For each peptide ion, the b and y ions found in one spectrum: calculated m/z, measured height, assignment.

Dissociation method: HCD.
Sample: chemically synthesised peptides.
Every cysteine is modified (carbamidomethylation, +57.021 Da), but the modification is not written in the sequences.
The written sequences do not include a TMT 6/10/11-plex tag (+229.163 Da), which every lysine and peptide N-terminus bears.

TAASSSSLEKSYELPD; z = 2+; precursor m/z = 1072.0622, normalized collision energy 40
231.098[80%](y2)  331.218[100%](b1)  344.182[6%](y3)  402.255[95%](b2)
473.292[77%](b3)  560.324[54%](b4)  647.356[32%](b5)  710.906[58%](b10^2+)
734.388[31%](b6)  754.422[62%](b11^2+)  821.420[53%](b7)  835.954[36%](b12^2+)
900.475[85%](b13^2+)  934.504[24%](b8)  957.017[7%](b14^2+)  1063.547[40%](b9)
1080.578[22%](y7)

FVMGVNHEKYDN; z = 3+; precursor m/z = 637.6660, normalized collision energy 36
133.061[6%](y1)  377.239[26%](b1)  476.307[38%](b2)  507.773[32%](b7^2+)
517.759[35%](y6^2+)  572.295[36%](b8^2+)  574.780[10%](y7^2+)  607.348[27%](b3)
664.369[100%](b4)  750.924[3%](b9^2+)  763.437[56%](b5)  768.409[57%](y4)
877.480[84%](b6)  897.452[34%](y5)  1034.510[7%](y6)

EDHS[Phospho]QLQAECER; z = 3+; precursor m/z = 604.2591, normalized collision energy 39
175.119[66%](y1)  304.162[10%](y2)  306.153[31%](b3^2+)  359.213[11%](b1)
389.652[16%](b4^2+)  453.681[9%](b5^2+)  464.192[31%](y3)  474.240[91%](b2)
593.235[33%](y4)  611.299[24%](b3)  664.272[100%](y5)  674.293[4%](b9^2+)
792.331[68%](y6)  905.415[35%](y7)

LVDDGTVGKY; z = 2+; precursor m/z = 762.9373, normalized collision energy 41
343.254[100%](b1)  442.323[36%](b2)  539.339[20%](y2)  557.350[70%](b3)
596.361[72%](y3)  672.377[91%](b4)  695.429[27%](y4)  729.398[22%](b5)
796.477[8%](y5)  830.446[38%](b6)  853.498[59%](y6)  929.514[16%](b7)
968.525[28%](y7)  986.536[14%](b8)  1083.552[20%](y8)  1182.620[18%](y9)

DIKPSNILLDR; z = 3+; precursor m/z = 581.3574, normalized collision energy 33
175.119[61%](y1)  290.146[2%](y2)  345.197[19%](b1)  403.230[2%](y3)
408.273[32%](b3^2+)  458.281[5%](b2)  500.316[4%](b5^2+)  516.314[4%](y4)
557.337[42%](b6^2+)  613.879[52%](b7^2+)  629.398[3%](y5)  642.896[10%](y9^2+)
670.421[42%](b8^2+)  699.438[36%](y10^2+)  726.963[15%](b9^2+)  743.441[2%](y6)
784.477[100%](b10^2+)  815.539[2%](b3)  830.473[2%](y7)  927.526[21%](y8)

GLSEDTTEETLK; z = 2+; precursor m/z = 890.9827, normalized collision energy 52
287.192[100%](b1)  376.276[23%](y1)  400.276[34%](b2)  487.308[18%](b3)
489.360[6%](y2)  590.407[2%](y3)  616.350[12%](b4)  719.450[1%](y4)
731.377[31%](b5)  832.425[4%](b6)  933.473[2%](b7)

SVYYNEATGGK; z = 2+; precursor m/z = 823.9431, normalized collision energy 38
317.202[94%](b1)  376.276[28%](y1)  416.271[100%](b2)  433.297[27%](y2)
490.319[62%](y3)  579.334[89%](b3)  591.366[58%](y4)  662.403[57%](y5)
742.397[36%](b4)  791.446[28%](y6)  856.440[29%](b5)  905.489[35%](y7)
985.483[37%](b6)  1056.520[21%](b7)  1068.552[32%](y8)  1157.568[11%](b8)
1214.589[8%](b9)  1231.616[27%](y9)  1271.611[4%](b10)  1330.684[7%](y10)

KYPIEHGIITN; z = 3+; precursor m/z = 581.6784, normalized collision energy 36
133.061[10%](y1)  234.108[11%](y2)  294.218[1%](b1^2+)  375.749[6%](b2^2+)
424.276[1%](b3^2+)  480.818[13%](b4^2+)  545.339[86%](b5^2+)  587.428[3%](b1)
613.869[22%](b6^2+)  642.379[100%](b7^2+)  698.921[19%](b8^2+)  750.491[4%](b2)
755.463[2%](b9^2+)  960.628[3%](b4)  1089.671[8%](b5)

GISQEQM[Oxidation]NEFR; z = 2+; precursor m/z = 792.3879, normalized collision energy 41
175.119[71%](y1)  287.192[79%](b1)  322.187[100%](y2)  400.276[54%](b2)
451.230[7%](y3)  487.308[38%](b3)  565.273[21%](y4)  615.366[49%](b4)
744.409[54%](b5)  872.468[27%](b6)

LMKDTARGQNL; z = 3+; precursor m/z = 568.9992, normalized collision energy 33
132.102[5%](y1)  246.145[8%](y2)  343.254[19%](b1)  416.280[8%](b3^2+)
473.793[100%](b4^2+)  474.295[41%](b2)  524.317[13%](b5^2+)  559.836[29%](b6^2+)
616.351[14%](y9^2+)  637.886[3%](b7^2+)  666.397[14%](b8^2+)  681.872[31%](y10^2+)
730.426[6%](b9^2+)  759.411[37%](y7)  787.448[5%](b10^2+)  874.438[4%](y8)

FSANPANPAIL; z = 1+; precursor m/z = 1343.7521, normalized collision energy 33
245.186[2%](y2)  377.239[14%](b1)  413.276[8%](y4)  464.271[16%](b2)
527.319[1%](y5)  535.308[25%](b3)  649.351[100%](b4)  695.409[5%](y7)
746.403[13%](b5)  817.441[33%](b6)  931.484[73%](b7)  1028.536[4%](b8)
1099.573[15%](b9)  1212.657[8%](b10)

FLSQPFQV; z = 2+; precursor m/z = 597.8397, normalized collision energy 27
118.086[2%](y1)  246.145[18%](y2)  377.239[2%](b1)  393.213[3%](y3)
490.266[14%](y4)  490.323[4%](b2)  577.355[9%](b3)  705.413[100%](b4)
949.534[28%](b6)  1077.593[2%](b7)

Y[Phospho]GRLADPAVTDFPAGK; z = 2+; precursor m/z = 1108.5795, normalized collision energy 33
376.276[11%](y1)  433.297[8%](y2)  473.200[1%](b1)  504.334[1%](y3)
601.387[25%](y4)  686.322[3%](b3)  734.855[2%](b11^2+)  748.456[40%](y5)
799.406[2%](b4)  808.390[2%](b12^2+)  863.482[3%](y6)  870.444[4%](b5)
872.483[1%](y15^2+)  964.530[6%](y7)  985.471[100%](b6)  1063.599[2%](y8)
1153.560[2%](b8)  1231.688[54%](y10)  1252.629[2%](b9)  1346.715[1%](y11)
1468.703[13%](b11)  1615.772[3%](b12)  1783.862[1%](b14)